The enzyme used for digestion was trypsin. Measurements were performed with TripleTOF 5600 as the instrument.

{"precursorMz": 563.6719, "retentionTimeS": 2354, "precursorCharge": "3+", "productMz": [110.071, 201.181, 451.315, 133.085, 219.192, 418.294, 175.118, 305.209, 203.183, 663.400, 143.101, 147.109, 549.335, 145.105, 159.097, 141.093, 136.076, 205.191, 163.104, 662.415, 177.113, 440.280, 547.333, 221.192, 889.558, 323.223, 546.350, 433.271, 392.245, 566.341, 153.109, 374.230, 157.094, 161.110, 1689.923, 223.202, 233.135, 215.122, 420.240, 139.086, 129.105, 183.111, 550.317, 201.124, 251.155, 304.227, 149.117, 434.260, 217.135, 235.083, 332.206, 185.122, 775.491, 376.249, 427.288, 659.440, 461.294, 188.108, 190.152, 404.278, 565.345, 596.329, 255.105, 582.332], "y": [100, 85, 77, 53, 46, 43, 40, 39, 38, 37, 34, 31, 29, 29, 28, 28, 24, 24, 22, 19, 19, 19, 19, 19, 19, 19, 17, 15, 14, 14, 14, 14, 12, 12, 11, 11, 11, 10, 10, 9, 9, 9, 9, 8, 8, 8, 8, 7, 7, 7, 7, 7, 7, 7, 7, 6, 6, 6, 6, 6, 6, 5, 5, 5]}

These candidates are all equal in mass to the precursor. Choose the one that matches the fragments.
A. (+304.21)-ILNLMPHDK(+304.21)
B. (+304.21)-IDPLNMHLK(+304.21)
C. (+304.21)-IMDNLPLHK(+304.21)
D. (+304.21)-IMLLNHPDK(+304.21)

The answer is D. Matches (b and y ions) = 4 for A, 2 for B, 3 for C and 9 for D.

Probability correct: 99%
Identified fragments: y1 +K(+304.21) = 451.32; y2 +D = 566.34; y3 +P = 663.40; y3^2 = 332.21; b1 +(+304.21)-I = 418.29; b2 +M = 549.34; b3 +L = 662.42; b4 +L = 775.49; b5 +N = 889.56; immonium H = 110.07; whole tag = 305.21